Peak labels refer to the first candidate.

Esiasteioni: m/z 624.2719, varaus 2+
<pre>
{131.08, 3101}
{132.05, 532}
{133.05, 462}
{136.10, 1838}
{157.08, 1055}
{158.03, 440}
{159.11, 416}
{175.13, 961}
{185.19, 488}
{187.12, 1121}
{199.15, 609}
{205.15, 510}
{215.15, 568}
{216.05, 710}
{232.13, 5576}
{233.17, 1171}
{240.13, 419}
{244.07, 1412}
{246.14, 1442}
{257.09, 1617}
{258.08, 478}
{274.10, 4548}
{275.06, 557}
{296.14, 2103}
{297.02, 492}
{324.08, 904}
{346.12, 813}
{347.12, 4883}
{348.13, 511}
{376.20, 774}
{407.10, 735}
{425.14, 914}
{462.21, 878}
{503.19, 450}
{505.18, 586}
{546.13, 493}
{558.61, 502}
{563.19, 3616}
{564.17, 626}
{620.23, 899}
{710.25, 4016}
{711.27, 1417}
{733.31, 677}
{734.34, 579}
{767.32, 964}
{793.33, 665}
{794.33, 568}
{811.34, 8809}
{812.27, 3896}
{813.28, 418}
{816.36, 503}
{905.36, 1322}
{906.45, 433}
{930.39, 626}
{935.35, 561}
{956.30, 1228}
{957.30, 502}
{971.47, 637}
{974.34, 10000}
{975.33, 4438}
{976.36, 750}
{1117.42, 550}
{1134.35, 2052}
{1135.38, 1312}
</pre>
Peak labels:
175.13: y1
232.13: y2
347.12: y3
462.21: y4
563.19: y5
710.25: y6
811.34: y7
974.34: y8
1134.35: y9
274.10: b2
157.08: y1-H2O
215.15: y2-NH3
546.13: y5-NH3
793.33: y7-H2O
956.30: y8-H2O
1117.42: y9-NH3
257.09: b2-NH3
246.14: a2
136.10: Y immonium
564.17: y5 M+1
711.27: y6 M+1
812.27: y7 M+1
975.33: y8 M+1
1135.38: y9 M+1
Leading candidate: IC(cam)YTFTDDGR (0.99)
Chemical formula: C53H78N14O19S
Precursor mass error: +0.3 ppm
Backbone bonds with an ion: 9 of 9
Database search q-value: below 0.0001
From protein: Large ribosomal subunit protein uL24 (rplX, Q110B8)
Residues: 100-109
Species: Trichodesmium erythraeum
Precursor neutral mass: 1246.529 Da
Residues the ladder does not order: none

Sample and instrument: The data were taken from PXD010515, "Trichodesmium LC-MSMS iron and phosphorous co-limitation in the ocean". The sample material stems from Trichodesmium erythraeum IMS101. Conditions of this sample: strain: IMS101. Protein cleavage by trypsin. What were the spectra measured on? Orbitrap Fusion. Fragment m/z values are accurate only to about 0.5.